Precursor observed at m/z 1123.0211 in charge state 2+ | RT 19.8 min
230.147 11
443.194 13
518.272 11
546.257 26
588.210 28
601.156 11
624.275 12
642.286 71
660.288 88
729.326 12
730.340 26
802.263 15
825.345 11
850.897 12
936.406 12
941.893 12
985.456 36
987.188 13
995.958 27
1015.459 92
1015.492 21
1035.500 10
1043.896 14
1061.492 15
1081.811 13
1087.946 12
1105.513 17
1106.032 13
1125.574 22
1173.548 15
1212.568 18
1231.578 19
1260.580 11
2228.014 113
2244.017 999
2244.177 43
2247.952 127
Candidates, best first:
* (cam)-SLSNSNPDISGTPTSPDDEVR (outside chance, 35%)
Precursor neutral mass: 2244.028 Da
Explained peaks: [(230.147, "a2"), (546.257, "b5"), (642.286, "b6-H2O"), (660.288, "b6"), (730.340, "y6"), (985.456, "b9"), (1015.459, "y9"), (1173.548, "y11"), (1212.568, "b12-H2O"), (1260.580, "y12")]

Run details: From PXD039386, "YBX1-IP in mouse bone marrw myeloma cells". Organism: Mus musculus. Proteins interacting with YBX1 were immunoprecipitated from total lysate of mouse bone marrow myeloma cells using a YBX1 antibody and identified by mass spectrometry. Sample conditions: material: bone marrow myeloma cells; treatment: immunoprecipitation with anti-YBX1 antibody; extract: YBX1 immunoprecipitate, in-gel trypsin digest. The proteins underwent trypsin digestion. Fragment spectra were generated by CID and measured on Q Exactive HF.